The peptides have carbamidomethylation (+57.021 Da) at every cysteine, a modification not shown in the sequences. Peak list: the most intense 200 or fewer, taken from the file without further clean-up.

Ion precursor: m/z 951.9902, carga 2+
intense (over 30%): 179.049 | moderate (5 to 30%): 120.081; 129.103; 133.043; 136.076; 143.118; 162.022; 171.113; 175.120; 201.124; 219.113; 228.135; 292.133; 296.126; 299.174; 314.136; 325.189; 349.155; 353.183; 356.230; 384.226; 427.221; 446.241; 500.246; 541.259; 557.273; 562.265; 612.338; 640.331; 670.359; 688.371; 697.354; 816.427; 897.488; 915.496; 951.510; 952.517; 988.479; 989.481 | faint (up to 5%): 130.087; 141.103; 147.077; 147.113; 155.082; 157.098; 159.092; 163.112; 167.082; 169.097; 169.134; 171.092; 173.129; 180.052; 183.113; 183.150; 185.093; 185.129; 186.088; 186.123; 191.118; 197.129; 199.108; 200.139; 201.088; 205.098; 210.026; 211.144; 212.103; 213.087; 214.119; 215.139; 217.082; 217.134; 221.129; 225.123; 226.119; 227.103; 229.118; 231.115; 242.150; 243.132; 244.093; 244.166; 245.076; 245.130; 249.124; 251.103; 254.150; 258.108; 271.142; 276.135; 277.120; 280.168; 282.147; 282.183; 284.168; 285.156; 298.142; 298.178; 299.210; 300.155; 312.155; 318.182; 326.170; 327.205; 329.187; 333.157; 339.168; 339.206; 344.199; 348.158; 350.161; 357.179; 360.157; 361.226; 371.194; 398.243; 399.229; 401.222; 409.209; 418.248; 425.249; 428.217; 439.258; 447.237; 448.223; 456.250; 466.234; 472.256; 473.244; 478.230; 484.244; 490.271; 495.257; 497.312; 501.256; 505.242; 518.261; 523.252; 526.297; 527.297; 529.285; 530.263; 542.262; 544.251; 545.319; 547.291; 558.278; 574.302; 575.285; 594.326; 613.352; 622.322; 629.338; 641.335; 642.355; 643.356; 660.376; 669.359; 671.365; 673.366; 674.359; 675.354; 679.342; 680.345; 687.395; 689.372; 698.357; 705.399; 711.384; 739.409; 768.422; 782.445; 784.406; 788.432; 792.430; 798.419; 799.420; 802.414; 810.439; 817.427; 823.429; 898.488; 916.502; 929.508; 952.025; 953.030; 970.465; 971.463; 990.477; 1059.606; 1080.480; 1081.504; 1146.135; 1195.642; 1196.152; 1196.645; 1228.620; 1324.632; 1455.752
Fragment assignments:
* 179.049 = y1
* 292.133 = y2
* 349.155 = y3
* 448.223 = y4
* 505.242 = y5
* 562.265 = y6
* 675.354 = y7
* 988.479 = y10
* 243.132 = b2
* 300.155 = b3
* 371.194 = b4
* 518.261 = b5
* 575.285 = b6
* 688.371 = b7
* 816.427 = b8
* 915.496 = b9
* 1228.620 = b12
* 1455.752 = b15
* 970.465 = y10-18
* 225.123 = b2-18
* 282.147 = b3-18
* 353.183 = b4-18
* 500.246 = b5-18
* 557.273 = b6-18
* 670.359 = b7-18
* 798.419 = b8-18
* 897.488 = b9-18
* 215.139 = a2
* 490.271 = a5
* 547.291 = a6
* 660.376 = a7
* 788.432 = a8
* 129.103 = internal GV-28
* 143.118 = internal LG-28
* 157.098 = internal GV
* 167.082 = internal PS-18
* 169.134 = internal VP-28
* 171.113 = internal LG
* 185.093 = internal PS
* 191.118 = internal AF-28
* 197.129 = internal VP
* 200.139 = internal QV-28
* 205.098 = internal FG
* 214.119 = internal GGV
* 217.082 = internal SE
* 219.113 = internal AF
* 228.135 = internal QV
* 242.150 = internal LQ
* 271.142 = internal GGVG
* 276.135 = internal GAF
* 296.126 = internal PSE-18
* 299.174 = internal GLQ
* 314.136 = internal PSE
* 318.182 = internal FGL
* 325.189 = internal QVP
* 327.205 = internal LGGV
* 333.157 = internal GAFG
* 357.179 = internal ELGG
* 398.243 = internal GLQV
* 427.221 = internal PSEL
* 446.241 = internal FGLQ
* 484.244 = internal PSELG
* 120.081 = Imm-F
* 133.043 = Imm-C(cam)
* 180.052 = y1 iso1
* 350.161 = y3 iso1
* 558.278 = b6-18 iso1
* 671.365 = b7-18 iso1
* 689.372 = b7 iso1
* 799.420 = b8-18 iso1
* 817.427 = b8 iso1
* 898.488 = b9-18 iso1
* 916.502 = b9 iso1
* 971.463 = y10-18 iso1
* 989.481 = y10 iso1
* 990.477 = y10 iso2
Leading candidate: ELGAFGLQVPSELGGVGLC - secure, 99%
Chemical formula: C84H135N21O27S | Calculated mass: 1901.9557 Da | Mass error: +5.3 ppm | Share of listed intensity explained: 57% | Bonds covered: 15 of 18 | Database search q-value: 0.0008 | Protein: Very long-chain specific acyl-CoA dehydrogenase, mitochondrial (ACADVL, P49748) | Organism: Homo sapiens | Termini: one end was not made by the enzyme | Residues whose order the peaks leave open: E1-L2, P10-E12

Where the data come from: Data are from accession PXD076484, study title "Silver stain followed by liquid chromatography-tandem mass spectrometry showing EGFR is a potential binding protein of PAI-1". In terms of species, the sample is from Homo sapiens. Conditions of this sample: strain: Panc-1; material: pancreatic ductal adenocarcinoma cells; treatment: pull-down with bait Flag-PAI-1; extract: anti-Flag immunoprecipitate. The proteins underwent trypsin digestion. The mass spectrometer used was Q Exactive Plus, with HCD as the fragmentation method.